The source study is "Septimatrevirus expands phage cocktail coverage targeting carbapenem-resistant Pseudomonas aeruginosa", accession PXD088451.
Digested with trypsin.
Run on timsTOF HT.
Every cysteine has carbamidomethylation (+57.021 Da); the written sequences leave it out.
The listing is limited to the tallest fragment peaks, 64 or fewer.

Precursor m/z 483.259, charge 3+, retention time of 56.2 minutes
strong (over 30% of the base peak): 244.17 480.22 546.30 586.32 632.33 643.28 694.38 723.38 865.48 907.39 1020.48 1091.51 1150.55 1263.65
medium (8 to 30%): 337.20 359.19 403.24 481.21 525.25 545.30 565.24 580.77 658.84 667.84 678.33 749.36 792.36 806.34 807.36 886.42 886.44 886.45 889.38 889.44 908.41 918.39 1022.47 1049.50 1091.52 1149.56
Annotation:
244.17,y(2)
359.19,y(3)
586.32,y(6)
723.38,y(7)
886.44,y(8)
1049.50,y(9)
525.25,y(9)++
1150.55,y(10)
1263.65,y(11)
632.33,y(11)++
667.84,y(12)++
658.84,y(12)-H2O++
565.24,internal-TYYH
Leading candidate: LALTYYHGGLDPK - 99%
Modified residues: none
Elemental formula: C68H102N16O19
Theoretical neutral mass: 1446.7507 Da
Intensity explained: 38%
Cleavages seen: 9 of 12
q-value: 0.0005
Measured neutral mass: 1446.755 Da